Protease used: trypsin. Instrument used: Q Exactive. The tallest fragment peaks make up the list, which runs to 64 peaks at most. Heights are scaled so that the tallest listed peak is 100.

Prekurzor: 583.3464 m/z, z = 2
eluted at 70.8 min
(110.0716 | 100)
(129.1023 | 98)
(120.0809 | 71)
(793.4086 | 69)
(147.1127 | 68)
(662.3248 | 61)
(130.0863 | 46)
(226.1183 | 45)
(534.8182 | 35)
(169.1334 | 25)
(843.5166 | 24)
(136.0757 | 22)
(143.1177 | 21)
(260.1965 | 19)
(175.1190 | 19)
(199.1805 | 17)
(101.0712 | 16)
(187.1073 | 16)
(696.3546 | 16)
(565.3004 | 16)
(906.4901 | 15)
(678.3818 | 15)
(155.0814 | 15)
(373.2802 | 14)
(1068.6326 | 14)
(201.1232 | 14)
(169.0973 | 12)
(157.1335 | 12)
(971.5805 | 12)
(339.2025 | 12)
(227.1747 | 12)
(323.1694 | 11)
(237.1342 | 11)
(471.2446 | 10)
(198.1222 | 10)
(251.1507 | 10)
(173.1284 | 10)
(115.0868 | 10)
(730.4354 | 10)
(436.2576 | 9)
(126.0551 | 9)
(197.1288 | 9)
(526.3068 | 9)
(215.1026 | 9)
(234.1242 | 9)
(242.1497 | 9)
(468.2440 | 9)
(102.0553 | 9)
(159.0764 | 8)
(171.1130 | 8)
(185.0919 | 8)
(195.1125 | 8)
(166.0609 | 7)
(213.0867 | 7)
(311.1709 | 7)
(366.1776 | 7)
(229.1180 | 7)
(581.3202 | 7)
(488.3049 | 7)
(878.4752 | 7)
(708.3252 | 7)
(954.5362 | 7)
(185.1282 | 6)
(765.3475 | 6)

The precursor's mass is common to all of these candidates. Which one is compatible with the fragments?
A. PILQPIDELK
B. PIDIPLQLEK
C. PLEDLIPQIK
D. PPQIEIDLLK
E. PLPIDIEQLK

D = PPQIEIDLLK. Matched b and y fragment ions: 5 for A, 3 for B, 5 for C, 16 for D and 5 for E.

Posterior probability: 99%
Ions assigned: 101.0712 (imm(Q)); 102.0553 (imm(E)); 129.1023 (y1-18); 130.0863 (y1-17); 147.1127 (y1); 195.1125 (b2); 260.1965 (y2); 323.1694 (b3); 339.2025 (int(PQI)); 373.2802 (y3); 436.2576 (b4); 468.2440 (int(PQIE)); 471.2446 (int(IEID)); 488.3049 (y4); 526.3068 (y9-17^2); 534.8182 (y9^2); 565.3004 (b5); 678.3818 (b6); 696.3546 (int(PQIEID)); 730.4354 (y6); 793.4086 (b7); 843.5166 (y7); 906.4901 (b8); 971.5805 (y8); 1068.6326 (y9)